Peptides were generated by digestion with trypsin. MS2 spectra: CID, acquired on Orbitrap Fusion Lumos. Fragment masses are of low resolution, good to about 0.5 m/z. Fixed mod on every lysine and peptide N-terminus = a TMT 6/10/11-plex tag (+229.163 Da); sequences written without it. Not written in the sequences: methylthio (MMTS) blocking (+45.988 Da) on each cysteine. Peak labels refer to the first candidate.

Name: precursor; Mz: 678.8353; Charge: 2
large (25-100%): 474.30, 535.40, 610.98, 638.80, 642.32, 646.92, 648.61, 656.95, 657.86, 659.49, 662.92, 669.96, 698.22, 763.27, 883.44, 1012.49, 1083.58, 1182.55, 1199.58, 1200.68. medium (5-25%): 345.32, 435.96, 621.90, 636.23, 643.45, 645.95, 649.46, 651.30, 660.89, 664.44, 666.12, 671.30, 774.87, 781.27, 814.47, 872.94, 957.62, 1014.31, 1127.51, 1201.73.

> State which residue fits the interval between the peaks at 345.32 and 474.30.
The gap comes to 128.98. The residue that fits is glutamate (E), residue mass 129.04.

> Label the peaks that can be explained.
345.32 (y3) | 474.30 (y4) | 659.49 (y6) | 535.40 (b3) | 698.22 (b4) | 883.44 (b6) | 1012.49 (b7) | 1083.58 (b8) | 1182.55 (b9) | 669.96 (precursor-H2O^2+)

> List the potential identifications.
- GCVYGQEAVR [99%]

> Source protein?
Fatty-acid amide hydrolase 1 (FAAH, O00519), residues 268 to 277.